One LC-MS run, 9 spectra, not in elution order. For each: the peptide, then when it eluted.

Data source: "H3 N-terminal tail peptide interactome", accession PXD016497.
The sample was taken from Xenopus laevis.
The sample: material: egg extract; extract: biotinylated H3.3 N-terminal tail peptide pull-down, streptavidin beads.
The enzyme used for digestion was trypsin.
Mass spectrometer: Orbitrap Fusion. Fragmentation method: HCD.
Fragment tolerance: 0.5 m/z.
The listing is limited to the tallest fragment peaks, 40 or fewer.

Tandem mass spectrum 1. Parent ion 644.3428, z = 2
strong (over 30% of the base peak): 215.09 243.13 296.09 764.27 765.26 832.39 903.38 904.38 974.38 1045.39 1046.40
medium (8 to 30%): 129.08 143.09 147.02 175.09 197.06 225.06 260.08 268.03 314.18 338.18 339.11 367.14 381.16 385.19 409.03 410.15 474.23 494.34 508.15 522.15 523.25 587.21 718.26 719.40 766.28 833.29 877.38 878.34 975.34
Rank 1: ELAAANEDTILK (secure)
Assignments:
m/z 129.08: y1-H2O
m/z 147.02: y1
m/z 215.09: a2
m/z 225.06: b2-H2O
m/z 243.13: b2
m/z 260.08: y2
m/z 296.09: b3-H2O
m/z 314.18: b3
m/z 367.14: b4-H2O
m/z 385.19: b4
m/z 474.23: y4
m/z 523.25: y10^2
m/z 718.26: y6
m/z 832.39: y7
m/z 833.29: y7 isotope
m/z 903.38: y8
m/z 904.38: y8 isotope
m/z 974.38: y9
m/z 975.34: y9 isotope
m/z 1045.39: y10
m/z 1046.40: y10 isotope
tR = 45.4 min

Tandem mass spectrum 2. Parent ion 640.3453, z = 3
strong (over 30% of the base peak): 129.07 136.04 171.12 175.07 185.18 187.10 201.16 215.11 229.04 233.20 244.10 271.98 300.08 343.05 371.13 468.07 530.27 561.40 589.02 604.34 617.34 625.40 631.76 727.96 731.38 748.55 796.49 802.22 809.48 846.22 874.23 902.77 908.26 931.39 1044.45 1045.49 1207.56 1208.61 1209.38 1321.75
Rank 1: VEVGDVIYIEANSGAVKR (secure)
Assignments:
m/z 136.04: Y immonium
m/z 175.07: y1
m/z 229.04: b2
m/z 300.08: a3
m/z 530.27: y5
m/z 604.34: y11^2
m/z 617.34: y6
m/z 731.38: y7
m/z 796.49: y15^2
m/z 846.22: y16^2
m/z 931.39: y9
m/z 1044.45: y10
m/z 1045.49: y10 isotope
m/z 1207.56: y11
m/z 1208.61: y11 isotope
tR = 63.1 min

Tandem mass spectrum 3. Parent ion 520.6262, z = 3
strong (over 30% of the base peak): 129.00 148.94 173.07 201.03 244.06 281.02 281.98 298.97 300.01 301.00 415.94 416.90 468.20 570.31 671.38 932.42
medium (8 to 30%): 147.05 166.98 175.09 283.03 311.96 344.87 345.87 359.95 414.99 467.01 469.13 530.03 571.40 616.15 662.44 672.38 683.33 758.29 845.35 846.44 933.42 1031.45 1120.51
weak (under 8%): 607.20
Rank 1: SLQAEVSSSTPVKVK (secure)
Assignments:
m/z 129.00: y1-H2O
m/z 147.05: y1
m/z 173.07: a2
m/z 201.03: b2
m/z 344.87: y10^3
m/z 467.01: y9^2
m/z 570.31: y5
m/z 607.20: y12-H2O^2
m/z 616.15: y12^2
m/z 671.38: y6
m/z 758.29: y7
m/z 845.35: y8
m/z 846.44: y8 isotope
m/z 932.42: y9
m/z 933.42: y9 isotope
m/z 1031.45: y10
tR = 30.4 min

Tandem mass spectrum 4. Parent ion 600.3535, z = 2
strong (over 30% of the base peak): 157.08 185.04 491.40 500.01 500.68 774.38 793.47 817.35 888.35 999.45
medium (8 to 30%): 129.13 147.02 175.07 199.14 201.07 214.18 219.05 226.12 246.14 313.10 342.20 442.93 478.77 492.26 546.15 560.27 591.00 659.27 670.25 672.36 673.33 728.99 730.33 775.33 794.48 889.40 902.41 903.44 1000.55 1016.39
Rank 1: LSPQTLNSIVK (secure)
Assignments:
m/z 129.13: y1-H2O
m/z 147.02: y1
m/z 201.07: b2
m/z 246.14: y2
m/z 342.20: y3-NH3
m/z 491.40: y9-H2O^2
m/z 500.01: y9^2
m/z 560.27: y5
m/z 774.38: y7
m/z 775.33: y7 isotope
m/z 902.41: y8
m/z 903.44: y8 isotope
m/z 999.45: y9
m/z 1000.55: y9 isotope
tR = 51.6 min

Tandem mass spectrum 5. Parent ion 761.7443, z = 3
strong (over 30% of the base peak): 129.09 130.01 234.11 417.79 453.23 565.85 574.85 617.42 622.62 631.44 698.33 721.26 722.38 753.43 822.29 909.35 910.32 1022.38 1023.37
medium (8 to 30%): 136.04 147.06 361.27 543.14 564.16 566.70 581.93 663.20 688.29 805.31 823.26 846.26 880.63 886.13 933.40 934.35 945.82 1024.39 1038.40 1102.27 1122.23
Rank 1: AAKPSHELVQSLISTSATIDSK (secure)
Assignments:
m/z 129.09: y1-H2O
m/z 136.04: b3^2
m/z 147.06: y1
m/z 234.11: y2
m/z 361.27: b7^2 or y7^2
m/z 417.79: b8^2
m/z 564.16: a6
m/z 565.85: b11-H2O^2
m/z 574.85: b11^2
m/z 631.44: b12^2
m/z 688.29: b13^2
m/z 721.26: y7 or b7
m/z 805.31: y8-NH3
m/z 822.29: y8
m/z 823.26: y8 isotope
m/z 846.26: y16^2
m/z 909.35: y9
m/z 910.32: y9 isotope
m/z 933.40: b9
m/z 1022.38: y10
tR = 53.2 min

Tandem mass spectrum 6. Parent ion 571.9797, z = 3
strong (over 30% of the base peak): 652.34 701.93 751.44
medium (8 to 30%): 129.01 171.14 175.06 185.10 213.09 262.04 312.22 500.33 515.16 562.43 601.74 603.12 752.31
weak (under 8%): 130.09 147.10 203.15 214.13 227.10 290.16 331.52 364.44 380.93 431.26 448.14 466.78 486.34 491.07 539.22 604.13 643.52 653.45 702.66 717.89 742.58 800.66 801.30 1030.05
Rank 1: IVVVTGGVRQQEGESR (secure)
Assignments:
m/z 175.06: y1
m/z 185.10: a2
m/z 213.09: b2
m/z 262.04: y2
m/z 312.22: b3
m/z 448.14: y4
m/z 486.34: y8-H2O^2
m/z 601.74: y11^2
m/z 652.34: y12^2
m/z 701.93: y13^2
m/z 717.89: b14-H2O^2
m/z 751.44: y14^2
tR = 19.9 min

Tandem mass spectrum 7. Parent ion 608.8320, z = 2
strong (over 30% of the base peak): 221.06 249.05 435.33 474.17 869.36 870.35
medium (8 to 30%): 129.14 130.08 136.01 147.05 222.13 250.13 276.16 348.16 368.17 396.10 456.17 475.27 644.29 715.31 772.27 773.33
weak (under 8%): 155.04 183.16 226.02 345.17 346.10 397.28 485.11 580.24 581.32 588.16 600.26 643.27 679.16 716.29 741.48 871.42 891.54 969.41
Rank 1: TFVPGAGLPTEK (secure)
Assignments:
m/z 147.05: y1
m/z 221.06: a2
m/z 249.05: b2
m/z 276.16: y2
m/z 348.16: b3
m/z 435.33: y9^2
m/z 456.17: y4-H2O
m/z 474.17: y4
m/z 475.27: y4 isotope
m/z 644.29: y6
m/z 715.31: y7
m/z 716.29: y7 isotope
m/z 772.27: y8
m/z 773.33: y8 isotope
m/z 869.36: y9
m/z 870.35: y9 isotope
tR = 50.3 min

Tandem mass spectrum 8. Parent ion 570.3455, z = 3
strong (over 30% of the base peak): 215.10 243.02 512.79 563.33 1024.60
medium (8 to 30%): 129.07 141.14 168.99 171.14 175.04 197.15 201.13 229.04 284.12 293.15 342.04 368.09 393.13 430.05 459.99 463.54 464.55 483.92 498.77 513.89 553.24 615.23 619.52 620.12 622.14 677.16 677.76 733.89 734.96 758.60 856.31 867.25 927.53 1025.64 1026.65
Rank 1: ELLDLTPAIKDIVLR (secure)
Assignments:
m/z 175.04: y1
m/z 215.10: a2
m/z 243.02: b2
m/z 464.55: y8^2
m/z 483.92: b9^2
m/z 512.79: y9^2
m/z 563.33: y10^2
m/z 615.23: y5
m/z 620.12: y11^2
m/z 677.76: y12^2
m/z 733.89: y13^2
m/z 927.53: y8
m/z 1024.60: y9
m/z 1025.64: y9 isotope
tR = 105.5 min

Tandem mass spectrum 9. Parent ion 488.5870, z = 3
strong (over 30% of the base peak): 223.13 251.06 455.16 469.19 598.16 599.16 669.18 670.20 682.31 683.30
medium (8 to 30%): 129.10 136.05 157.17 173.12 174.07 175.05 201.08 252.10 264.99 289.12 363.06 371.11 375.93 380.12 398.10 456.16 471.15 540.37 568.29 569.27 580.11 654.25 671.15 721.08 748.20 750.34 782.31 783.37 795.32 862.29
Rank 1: HIFGLNIAEYMR (secure)
Assignments:
m/z 136.05: Y immonium
m/z 175.05: y1
m/z 223.13: a2
m/z 251.06: b2
m/z 380.12: b3-H2O
m/z 398.10: b3 or b7^2
m/z 455.16: b4
m/z 469.19: y3
m/z 568.29: b5
m/z 580.11: b10^2 or y4-H2O
m/z 598.16: y4
m/z 669.18: y5
m/z 670.20: y5 isotope
m/z 682.31: b6
m/z 782.31: y6
m/z 783.37: y6 isotope
m/z 795.32: b7
tR = 78.7 min